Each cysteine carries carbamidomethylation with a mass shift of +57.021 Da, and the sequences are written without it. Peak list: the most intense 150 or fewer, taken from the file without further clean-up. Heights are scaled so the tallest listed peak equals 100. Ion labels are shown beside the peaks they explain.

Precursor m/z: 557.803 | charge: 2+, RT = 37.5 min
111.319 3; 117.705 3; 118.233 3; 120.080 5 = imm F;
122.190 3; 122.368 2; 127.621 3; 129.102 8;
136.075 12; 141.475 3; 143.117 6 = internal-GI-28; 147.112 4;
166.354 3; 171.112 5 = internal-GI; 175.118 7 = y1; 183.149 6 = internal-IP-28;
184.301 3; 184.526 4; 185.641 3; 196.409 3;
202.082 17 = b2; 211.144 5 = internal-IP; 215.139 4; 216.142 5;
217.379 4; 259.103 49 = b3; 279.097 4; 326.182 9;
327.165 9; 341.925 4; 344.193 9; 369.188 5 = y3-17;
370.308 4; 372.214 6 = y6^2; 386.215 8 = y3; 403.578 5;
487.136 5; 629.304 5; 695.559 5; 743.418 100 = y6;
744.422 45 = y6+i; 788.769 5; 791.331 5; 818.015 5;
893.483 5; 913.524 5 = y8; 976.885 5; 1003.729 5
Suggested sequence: SNGIPLFPNR
ID confidence: 98%
Theoretical neutral mass: 1113.5931 Da; Intensity explained: 62%; Bonds covered: 5 of 9; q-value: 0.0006; Protein match: Uncharacterized protein (Fjoh_0510, A5FMM8); Residues: 397-406; Organism: Flavobacterium johnsoniae; Precursor neutral mass: 1113.591 Da; Order not fixed by the main ion series: S1-N2, P5-F7, P8-N9

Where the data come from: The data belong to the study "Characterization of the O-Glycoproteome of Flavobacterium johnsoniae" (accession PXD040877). Sampled organism(s): Flavobacterium johnsoniae UW101. Sample details: strain: UW101; extract: SDS-PAGE gel bands, trypsin digest. The peptides come from proteins digested with trypsin. Data acquired on Orbitrap Fusion Lumos.